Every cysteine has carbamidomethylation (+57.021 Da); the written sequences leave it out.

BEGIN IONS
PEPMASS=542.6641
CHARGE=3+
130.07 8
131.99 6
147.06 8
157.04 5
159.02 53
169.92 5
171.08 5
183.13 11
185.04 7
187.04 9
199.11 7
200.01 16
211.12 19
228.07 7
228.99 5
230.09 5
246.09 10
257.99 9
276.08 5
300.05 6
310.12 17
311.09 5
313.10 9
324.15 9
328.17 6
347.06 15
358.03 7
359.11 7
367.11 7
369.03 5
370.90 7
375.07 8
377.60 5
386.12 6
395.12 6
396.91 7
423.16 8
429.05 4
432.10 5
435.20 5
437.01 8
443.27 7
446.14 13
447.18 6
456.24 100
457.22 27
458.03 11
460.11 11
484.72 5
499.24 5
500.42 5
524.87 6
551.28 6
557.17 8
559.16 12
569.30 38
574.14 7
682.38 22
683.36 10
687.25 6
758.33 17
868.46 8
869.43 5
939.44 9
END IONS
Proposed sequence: IAQFVQAWLLPLVK, secure
Modified residues: none; Elemental formula: C81H128N18O17; Calculated mass: 1624.9705 Da; Intensity explained: 53%; Backbone bonds with an ion: 11 of 13; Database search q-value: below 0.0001; Source protein: DUF6603 domain-containing protein (Tery_1092, Q116W6); Order not fixed by the main ion series: I1-A2, P11-L12
Fragment annotation: {"456.24": "y4", "159.02": "imm W", "569.30": "y5", "457.22": "y4 M+1", "682.38": "y6", "758.33": "b7", "559.16": "b5", "460.11": "b4", "246.09": "y2", "683.36": "y6 M+1", "939.44": "y8", "313.10": "b3", "130.07": "y1-NH3", "868.46": "y7", "147.06": "y1", "228.07": "y2-H2O", "185.04": "b2", "687.25": "b6", "551.28": "y5-H2O", "869.43": "y7 M+1"}

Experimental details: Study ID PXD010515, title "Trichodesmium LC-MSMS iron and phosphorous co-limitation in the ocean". The sample derives from Trichodesmium erythraeum IMS101. Experimental condition: strain: IMS101. Protein digestion was performed with trypsin. Spectra were acquired on Orbitrap Fusion. The fragment scans are low resolution (about ±0.5 m/z).